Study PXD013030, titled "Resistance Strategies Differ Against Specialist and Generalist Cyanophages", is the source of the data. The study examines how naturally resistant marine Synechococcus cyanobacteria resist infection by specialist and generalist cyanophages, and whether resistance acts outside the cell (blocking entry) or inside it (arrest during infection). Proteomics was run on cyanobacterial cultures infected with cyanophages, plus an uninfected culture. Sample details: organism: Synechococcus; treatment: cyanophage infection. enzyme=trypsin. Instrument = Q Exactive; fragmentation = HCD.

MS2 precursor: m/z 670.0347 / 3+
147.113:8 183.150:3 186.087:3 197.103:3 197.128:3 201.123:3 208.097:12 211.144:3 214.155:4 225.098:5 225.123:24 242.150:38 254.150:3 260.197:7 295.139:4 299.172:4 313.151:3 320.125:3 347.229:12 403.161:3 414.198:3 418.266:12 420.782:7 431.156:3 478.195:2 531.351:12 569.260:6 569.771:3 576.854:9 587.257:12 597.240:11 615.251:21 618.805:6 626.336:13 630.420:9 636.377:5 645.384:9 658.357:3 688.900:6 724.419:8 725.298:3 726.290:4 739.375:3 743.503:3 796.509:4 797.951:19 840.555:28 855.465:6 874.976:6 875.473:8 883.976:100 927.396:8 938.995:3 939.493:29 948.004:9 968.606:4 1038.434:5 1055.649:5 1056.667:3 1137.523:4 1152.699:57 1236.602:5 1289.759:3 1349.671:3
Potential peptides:
1. LQGDFASHPSQPLVIASLK, secure
Modifications: none | Chemical formula: C91H146N24O27 | Calculated monoisotopic mass: 2007.0789 Da | Cleavages seen: 18 of 18 | Neutral mass: 2007.082 Da | Residues whose order the peaks leave open: none
Explained peaks: y1 (147.113) | y2 (260.197) | y3 (347.229) | y4 (418.266) | y5 (531.351) | y6 (630.420) | y7 (743.503) | y8 (840.555) | y8++ (420.782) | y9 (968.606) | y10 (1055.649) | y11 (1152.699) | y11++ (576.854) | y12 (1289.759) | y12++ (645.384) | y13++ (688.900) | y14++ (724.419) | y15++ (797.951) | y16++ (855.465) | y17++ (883.976) | y18++ (948.004) | b2 (242.150) | b3 (299.172) | b4 (414.198) | b14++ (739.375) | y4-NH3++ (201.123) | y12-H2O++ (636.377) | y17-H2O++ (874.976) | y18-H2O++ (938.995) | y18-NH3++ (939.493) | b2-NH3 (225.123) | a2 (214.155) | PL-CO internal (183.150) | QG internal (186.087) | SH-CO internal (197.103) | PL internal (211.144) | SH internal (225.098) | PSQ-H2O internal (295.139) | PSQ internal (313.151) | GDF internal (320.125) | y17-H2O++ iso1 (875.473)